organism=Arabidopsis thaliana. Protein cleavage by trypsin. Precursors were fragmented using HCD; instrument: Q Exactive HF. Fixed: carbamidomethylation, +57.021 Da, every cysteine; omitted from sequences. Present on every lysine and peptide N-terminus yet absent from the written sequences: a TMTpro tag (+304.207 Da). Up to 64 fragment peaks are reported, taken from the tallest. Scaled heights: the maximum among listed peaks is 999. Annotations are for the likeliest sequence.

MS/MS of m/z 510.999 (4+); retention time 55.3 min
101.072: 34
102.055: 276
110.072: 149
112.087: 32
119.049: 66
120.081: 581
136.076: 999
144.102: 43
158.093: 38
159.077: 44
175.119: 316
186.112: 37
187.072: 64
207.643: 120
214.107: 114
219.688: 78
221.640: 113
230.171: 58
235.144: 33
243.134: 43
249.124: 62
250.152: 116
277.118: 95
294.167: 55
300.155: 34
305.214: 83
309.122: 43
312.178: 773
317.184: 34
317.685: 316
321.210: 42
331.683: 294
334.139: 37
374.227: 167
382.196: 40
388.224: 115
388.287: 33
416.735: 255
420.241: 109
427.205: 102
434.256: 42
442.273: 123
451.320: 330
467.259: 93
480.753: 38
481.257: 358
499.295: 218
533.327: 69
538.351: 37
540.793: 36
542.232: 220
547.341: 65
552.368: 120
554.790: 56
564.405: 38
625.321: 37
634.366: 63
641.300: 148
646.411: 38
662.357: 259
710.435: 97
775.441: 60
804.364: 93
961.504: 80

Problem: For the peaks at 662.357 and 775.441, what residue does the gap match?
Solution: Spacing 113.084 -> leucine or isoleucine (L/I), residue mass 113.084.

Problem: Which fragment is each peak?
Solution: 175.119: y1 +R, 312.178: y2 +H, 427.205: y3 +D, 214.107: y3++, 542.232: y4 +D, 641.300: y5 +V, 804.364: y6 +Y, 442.273: b1 +H, 221.640: b1++, 499.295: b2 +G, 250.152: b2++, 662.357: b3 +Y, 331.683: b3++, 775.441: b4 +I, 388.224: b4++, 416.735: b5++ +G, 961.504: b6 +E, 481.257: b6++, 554.790: b7++ +F, 158.093: y1-NH3, 294.167: y2-H2O, 634.366: a3, 159.077: internal GE-CO, 187.072: internal GE, 249.124: internal EF-CO, 277.118: internal EF, 300.155: internal IGE, 334.139: internal GEF, 102.055: imm. E, 110.072: imm. H, 112.087: imm. R-NH3, 120.081: imm. F, 136.076: imm. Y, 305.214: tag ion

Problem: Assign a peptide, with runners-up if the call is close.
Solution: {"HGYIGEFEYVDDHR": 0.99}

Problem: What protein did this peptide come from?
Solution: Small ribosomal subunit protein uS8z/uS8w (RPS15AA, P42798), residues 44 to 57 (other genes whose proteins hold it: 2).

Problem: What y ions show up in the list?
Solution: y1, y2, y3, y4, y5 and y6.